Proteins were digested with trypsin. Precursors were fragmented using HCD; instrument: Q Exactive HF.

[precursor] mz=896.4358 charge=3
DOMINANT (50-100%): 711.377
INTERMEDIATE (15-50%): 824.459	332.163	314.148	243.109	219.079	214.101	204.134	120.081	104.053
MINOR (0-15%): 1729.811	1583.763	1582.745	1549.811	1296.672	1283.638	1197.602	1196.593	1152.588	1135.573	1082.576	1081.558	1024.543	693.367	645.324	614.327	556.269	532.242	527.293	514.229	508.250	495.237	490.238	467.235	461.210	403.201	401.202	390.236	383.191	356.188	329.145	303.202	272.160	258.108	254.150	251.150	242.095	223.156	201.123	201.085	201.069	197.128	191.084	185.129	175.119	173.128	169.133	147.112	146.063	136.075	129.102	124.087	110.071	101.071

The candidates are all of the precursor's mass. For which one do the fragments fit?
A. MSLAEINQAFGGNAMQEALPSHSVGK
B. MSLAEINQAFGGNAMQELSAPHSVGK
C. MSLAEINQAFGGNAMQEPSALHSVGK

The answer is A, MSLAEINQAFGGNAMQEALPSHSVGK.

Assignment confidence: 99%
Peak labels: y1 = 147.11, y2 = 204.13, y3 = 303.20, y4 = 390.24, y5 = 527.29, y6 = 614.33, y7 = 711.38, y7^2+ = 356.19, y8 = 824.46, y10 = 1024.54, y11 = 1152.59, y12 = 1283.64, b2 = 219.08, b3 = 332.16, b4 = 403.20, b5 = 532.24, b6 = 645.32, y1-H2O = 129.10, y7-H2O = 693.37, y11-NH3 = 1135.57, b2-H2O = 201.07, b5-H2O = 514.23, a2 = 191.08, int SL-CO = 173.13, int LA = 185.13, int AE = 201.09, int SL = 201.12, int NQ = 243.11, int SLA-H2O = 254.15, int QE = 258.11, int SLA = 272.16, int QEA = 329.15, int SLAE = 401.20, int NQAF = 461.21, int PSHSV = 508.25, immonium Q = 101.07, immonium M = 104.05, immonium H = 110.07, immonium F = 120.08